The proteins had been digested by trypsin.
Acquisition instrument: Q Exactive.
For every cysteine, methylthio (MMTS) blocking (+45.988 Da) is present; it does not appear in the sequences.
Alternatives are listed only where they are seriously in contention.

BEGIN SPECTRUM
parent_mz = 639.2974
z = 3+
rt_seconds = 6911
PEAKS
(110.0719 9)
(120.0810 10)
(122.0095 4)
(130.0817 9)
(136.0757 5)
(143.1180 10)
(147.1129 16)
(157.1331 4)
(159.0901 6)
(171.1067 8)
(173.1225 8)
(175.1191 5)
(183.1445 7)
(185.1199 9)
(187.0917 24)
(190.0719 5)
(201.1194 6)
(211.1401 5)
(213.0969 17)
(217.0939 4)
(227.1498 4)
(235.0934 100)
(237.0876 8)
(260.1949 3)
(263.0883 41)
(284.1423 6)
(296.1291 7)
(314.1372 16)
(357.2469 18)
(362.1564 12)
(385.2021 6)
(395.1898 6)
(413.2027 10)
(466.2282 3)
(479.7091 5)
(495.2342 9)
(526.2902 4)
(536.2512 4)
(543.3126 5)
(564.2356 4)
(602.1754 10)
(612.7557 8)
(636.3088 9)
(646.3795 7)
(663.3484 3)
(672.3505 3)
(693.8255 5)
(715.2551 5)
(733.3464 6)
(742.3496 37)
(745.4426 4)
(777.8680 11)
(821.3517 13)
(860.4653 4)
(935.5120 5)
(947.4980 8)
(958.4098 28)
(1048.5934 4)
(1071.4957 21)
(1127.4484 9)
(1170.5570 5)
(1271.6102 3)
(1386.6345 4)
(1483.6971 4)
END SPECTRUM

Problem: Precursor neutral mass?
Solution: 1914.870 Da, which is the difference m/z − 1.00728 multiplied by 3.

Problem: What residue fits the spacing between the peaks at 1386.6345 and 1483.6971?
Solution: Difference 97.0626, in line with proline (P) (residue mass 97.0528).

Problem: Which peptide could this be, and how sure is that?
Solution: CIVAPDTVIHCEGEPIK
P(correct): 0.99

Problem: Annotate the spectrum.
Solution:
- 147.1129: y1
- 260.1949: y2
- 357.2469: y3
- 543.3126: y5
- 672.3505: y6
- 821.3517: y7
- 958.4098: y8
- 479.7091: y8²⁺
- 1071.4957: y9
- 536.2512: y9²⁺
- 1170.5570: y10
- 1271.6102: y11
- 636.3088: y11²⁺
- 1386.6345: y12
- 693.8255: y12²⁺
- 1483.6971: y13
- 742.3496: y13²⁺
- 777.8680: y14²⁺
- 263.0883: b2
- 362.1564: b3
- 526.2902: y5-NH3
- 733.3464: y13-H2O²⁺
- 122.0095: a1
- 235.0934: a2
- 413.2027: internal PDTV
- 663.3484: internal PDTVIH
- 110.0719: Imm-H

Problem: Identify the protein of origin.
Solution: Transitional endoplasmic reticulum ATPase (VCP, A0A8V0YHC8), residues 218 to 234; number of other genes with the same peptide: 1.